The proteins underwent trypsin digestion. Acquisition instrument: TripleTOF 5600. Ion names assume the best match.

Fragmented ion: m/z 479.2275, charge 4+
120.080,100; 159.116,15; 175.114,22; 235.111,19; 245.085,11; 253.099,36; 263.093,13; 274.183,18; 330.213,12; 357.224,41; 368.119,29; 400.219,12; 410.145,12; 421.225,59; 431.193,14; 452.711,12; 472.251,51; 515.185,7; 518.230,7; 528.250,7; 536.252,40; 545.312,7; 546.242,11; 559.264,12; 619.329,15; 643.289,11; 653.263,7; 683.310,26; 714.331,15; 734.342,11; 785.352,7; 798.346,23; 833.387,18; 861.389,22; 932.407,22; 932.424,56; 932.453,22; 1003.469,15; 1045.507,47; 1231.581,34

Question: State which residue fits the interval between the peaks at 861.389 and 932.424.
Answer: The residue matching the gap of 71.035 is alanine (A), residue mass 71.037.

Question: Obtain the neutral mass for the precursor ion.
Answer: M = (m/z − 1.00728) × 4 = 1912.881 Da.

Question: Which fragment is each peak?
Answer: {"274.183": "y2+", "421.225": "y3+", "536.252": "y4+", "683.310": "y5+", "798.346": "y6+", "528.250": "b4+", "643.289": "b5+", "861.389": "b7+", "431.193": "b7++", "932.424": "b8+", "1045.507": "b9+", "1231.581": "b11+", "357.224": "y3-CH4SO+", "472.251": "y4-CH4SO+", "518.230": "y4-H2O+", "734.342": "y6-CH4SO+", "833.387": "a7+", "368.119": "internal DHD", "515.185": "internal DHDF", "120.080": "immonium F"}

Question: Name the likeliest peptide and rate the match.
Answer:
- FKDHDFAAIADFDM[+15.9949]VR: secure

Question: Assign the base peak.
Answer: It is immonium F at m/z 120.080: the immonium ion of phenylalanine.

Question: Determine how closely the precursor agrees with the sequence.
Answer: The calculated value is m/z 479.2267, and the resulting error is +1.6 ppm.